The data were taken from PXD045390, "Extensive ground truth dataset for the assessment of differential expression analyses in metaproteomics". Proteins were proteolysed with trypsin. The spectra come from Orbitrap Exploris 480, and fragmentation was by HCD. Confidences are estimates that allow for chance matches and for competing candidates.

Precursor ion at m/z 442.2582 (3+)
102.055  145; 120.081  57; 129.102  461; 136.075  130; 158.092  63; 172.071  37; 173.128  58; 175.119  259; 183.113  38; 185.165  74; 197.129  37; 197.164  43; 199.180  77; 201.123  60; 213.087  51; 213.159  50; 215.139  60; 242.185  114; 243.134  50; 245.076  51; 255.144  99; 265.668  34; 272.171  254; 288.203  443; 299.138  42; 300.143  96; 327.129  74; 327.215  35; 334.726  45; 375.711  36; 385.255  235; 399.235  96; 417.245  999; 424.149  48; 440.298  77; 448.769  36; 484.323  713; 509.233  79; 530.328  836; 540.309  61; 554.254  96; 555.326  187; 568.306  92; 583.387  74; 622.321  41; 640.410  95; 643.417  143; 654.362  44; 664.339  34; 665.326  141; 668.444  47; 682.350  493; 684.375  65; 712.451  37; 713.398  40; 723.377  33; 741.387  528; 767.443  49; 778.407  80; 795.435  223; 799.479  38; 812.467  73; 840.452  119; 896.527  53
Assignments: 417.25 y3; 530.33 y4; 682.35 b7; 288.20 y2; 175.12 y1; 795.44 b8; 102.06 E immonium; 643.42 y5; 665.33 b7-17; 242.19 b2; 554.25 int. PDGGNL; 399.24 y3-18; 568.31 b6; 778.41 b8-17; 327.13 int. PDGG; 158.09 y1-17; 540.31 a6; 215.14 int. LE-28; 213.09 int. PD; 243.13 int. LE; 767.44 a8; 172.07 int. GN; 664.34 b7-18; 265.67 y4(2+)
Ranked matches: {"KLPDGGNLLEIR": 0.50, "KIPDGGNLLEIR": 0.50}
The I/L forms fit the peaks equally well.
Observed mass: 1323.753 Da
Probably mixed in: RLGIDEGVVLPR/3 at m/z 441.93, with 272.17 y2; 327.22 b3; 385.26 y3; 440.30 b4; 484.32 y4; 555.33 b5; 583.39 y5; 640.41 y6; 741.39 b7; 840.45 b8